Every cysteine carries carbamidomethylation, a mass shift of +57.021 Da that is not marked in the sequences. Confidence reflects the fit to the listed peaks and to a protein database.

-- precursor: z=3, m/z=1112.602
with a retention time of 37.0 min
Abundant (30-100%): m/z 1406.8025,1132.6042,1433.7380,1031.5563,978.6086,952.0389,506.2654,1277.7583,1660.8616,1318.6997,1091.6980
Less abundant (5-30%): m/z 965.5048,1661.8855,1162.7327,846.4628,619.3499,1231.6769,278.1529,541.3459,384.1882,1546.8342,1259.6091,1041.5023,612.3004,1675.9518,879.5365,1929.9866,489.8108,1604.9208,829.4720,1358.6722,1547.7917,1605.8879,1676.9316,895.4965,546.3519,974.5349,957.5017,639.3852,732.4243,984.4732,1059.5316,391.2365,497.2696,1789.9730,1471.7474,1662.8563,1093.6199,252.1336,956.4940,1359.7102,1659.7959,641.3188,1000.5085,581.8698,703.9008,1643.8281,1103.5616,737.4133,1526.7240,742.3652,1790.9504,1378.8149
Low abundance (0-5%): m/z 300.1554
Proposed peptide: ALVTRPQLVLADEPTANLDSVTGQNIIDLMK (confident)
Molecular formula: C145H247N39O48S
Monoisotopic mass: 3334.7806 Da
Intensity explained: 83%
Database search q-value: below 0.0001
Measured neutral mass: 3334.784 Da
Ions assigned: y2 = 278.1529 | int LAD = 300.1554 | int PTAN = 384.1882 | y3 = 391.2365 | b9^2 = 489.8108 | int PTANL = 497.2696 | y4 = 506.2654 | b5 = 541.3459 | b10^2 = 546.3519 | b11^2 = 581.8698 | int PTANLD = 612.3004 | y5 = 619.3499 | b12^2 = 639.3852 | b13^2 = 703.9008 | y6 = 732.4243 | b16-H2O^2 = 829.4720 | y7 = 846.4628 | b8 = 879.5365 | b17^2 = 895.4965 | b18^2 = 952.0389 | y18-H2O^2 = 956.4940 | y8-NH3 = 957.5017 | y18^2 = 965.5048 | y8 = 974.5349 | b9 = 978.6086 | y9 = 1031.5563 | b10 = 1091.6980 | y10 = 1132.6042 | b11 = 1162.7327 | y11 = 1231.6769 | b12 = 1277.7583 | y12 = 1318.6997 | a13 = 1378.8149 | b13 = 1406.8025 | y13 = 1433.7380 | y14 = 1546.8342 | b15 = 1604.9208 | y15-NH3 = 1643.8281 | y15 = 1660.8616 | b16 = 1675.9518 | b17 = 1789.9730 | y18 = 1929.9866

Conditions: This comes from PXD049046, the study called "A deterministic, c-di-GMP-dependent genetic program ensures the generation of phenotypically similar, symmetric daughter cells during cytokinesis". The sample originates from Myxococcus xanthus. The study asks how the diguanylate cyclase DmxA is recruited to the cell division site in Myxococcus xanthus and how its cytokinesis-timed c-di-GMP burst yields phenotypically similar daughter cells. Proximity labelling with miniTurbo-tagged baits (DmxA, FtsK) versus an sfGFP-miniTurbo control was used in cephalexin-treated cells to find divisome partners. Recorded for this sample: material: cells; treatment: biotin 100 µM and cephalexin 35 µg/ml; time: 4 h; medium: 1% CTT liquid medium; extract: streptavidin enrichment of biotinylated proteins, on-bead tryptic digest. Digestion protease: trypsin. Measured on Orbitrap Exploris 480 (HCD).